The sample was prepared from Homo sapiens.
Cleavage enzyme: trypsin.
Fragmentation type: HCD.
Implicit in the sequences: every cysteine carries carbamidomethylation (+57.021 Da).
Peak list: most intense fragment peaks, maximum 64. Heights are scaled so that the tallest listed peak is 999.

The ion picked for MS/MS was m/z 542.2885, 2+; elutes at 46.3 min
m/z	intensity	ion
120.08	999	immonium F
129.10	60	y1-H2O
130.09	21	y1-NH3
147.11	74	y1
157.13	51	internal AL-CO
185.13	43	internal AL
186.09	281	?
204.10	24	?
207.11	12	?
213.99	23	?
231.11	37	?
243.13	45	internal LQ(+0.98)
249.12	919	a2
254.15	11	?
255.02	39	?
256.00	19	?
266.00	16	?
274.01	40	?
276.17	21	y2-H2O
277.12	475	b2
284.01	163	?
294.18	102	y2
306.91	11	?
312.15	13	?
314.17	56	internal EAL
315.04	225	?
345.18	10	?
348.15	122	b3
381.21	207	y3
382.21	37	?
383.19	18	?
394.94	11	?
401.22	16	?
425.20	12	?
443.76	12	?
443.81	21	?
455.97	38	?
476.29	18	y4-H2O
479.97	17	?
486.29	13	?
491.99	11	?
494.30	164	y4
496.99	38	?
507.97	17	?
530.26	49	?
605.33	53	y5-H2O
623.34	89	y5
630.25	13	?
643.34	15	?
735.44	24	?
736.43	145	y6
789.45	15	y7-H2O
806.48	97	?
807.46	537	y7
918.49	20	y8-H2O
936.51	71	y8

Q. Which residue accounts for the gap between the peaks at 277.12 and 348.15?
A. The observed gap, 71.03, agrees with the residue mass of alanine (A), 71.04.

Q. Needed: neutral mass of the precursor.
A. Neutral mass: 1082.562 Da; formula: (m/z − 1.00728) × 2.

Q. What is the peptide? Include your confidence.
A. FEALQ(+0.98)LSFK
Reliability: 0.99

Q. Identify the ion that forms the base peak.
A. m/z 120.08: immonium F, the immonium ion of phenylalanine.